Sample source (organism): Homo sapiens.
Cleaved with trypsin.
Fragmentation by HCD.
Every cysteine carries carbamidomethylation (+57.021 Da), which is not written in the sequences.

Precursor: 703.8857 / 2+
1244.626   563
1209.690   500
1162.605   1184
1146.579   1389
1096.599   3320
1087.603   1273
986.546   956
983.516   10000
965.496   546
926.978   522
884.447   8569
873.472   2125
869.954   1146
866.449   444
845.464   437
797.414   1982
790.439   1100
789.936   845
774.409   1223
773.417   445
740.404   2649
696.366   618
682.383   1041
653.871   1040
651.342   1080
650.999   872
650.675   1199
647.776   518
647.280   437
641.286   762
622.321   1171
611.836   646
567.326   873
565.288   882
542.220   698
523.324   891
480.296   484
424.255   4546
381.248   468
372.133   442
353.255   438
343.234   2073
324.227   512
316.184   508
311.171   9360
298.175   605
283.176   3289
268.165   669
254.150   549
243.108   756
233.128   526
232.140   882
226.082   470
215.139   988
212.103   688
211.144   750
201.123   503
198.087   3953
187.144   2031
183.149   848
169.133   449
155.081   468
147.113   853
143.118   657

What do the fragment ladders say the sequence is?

The precursor ion (m/z 703.8857, charge 2+) has a neutral mass of 1405.757 Da.

y fragments, read from the C-terminus, starting with one water and one proton (19.018):
y1 147.113: +128.095 = K
y3 343.234: +196.121 = a mass that would fit P + V
y4 480.296: +137.062 = H
y5 567.326: +87.030 = S
y6 696.366: +129.040 = E
y7 797.414: +101.048 = T
y8 884.447: +87.033 = S
y9 983.516: +99.069 = V
y10 1096.599: +113.083 = L/I
y11 1209.690: +113.091 = L/I
MH+ exceeds the last y ion by 197.07, corresponding to a gap (residues unknown)

b series, N-terminal end first, starting from the mass of a proton (1.007):
b ion 198.087: +197.080 = a gap (residues unknown)
b ion 311.171: +113.084 = L/I
b ion 424.255: +113.084 = L/I
b ion 523.324: +99.069 = V

Partial sequence: [197.080]LLVSTESH[196.121]K. L = Leu or Ile.

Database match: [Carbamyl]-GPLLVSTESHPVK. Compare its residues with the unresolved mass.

197.080 = [Carbamyl]-GP (calculated 197.080)
196.121 = PV (calculated 196.121)
The whole peptide comes to 1405.757 Da, against 1405.757 measured.

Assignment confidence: high
Fragment assignments: {"y1": 147.11, "PL-CO internal": 183.15, "b2": 198.09, "PL internal": 211.14, "a3": 283.18, "b3": 311.17, "PLL internal": 324.23, "y3": 343.23, "b4": 424.26, "y4": 480.30, "b5": 523.32, "y5": 567.33, "y12^2+": 653.87, "y6": 696.37, "y7": 797.41, "y8": 884.45, "y9-H2O": 965.50, "y9": 983.52, "y10": 1096.60, "y11": 1209.69}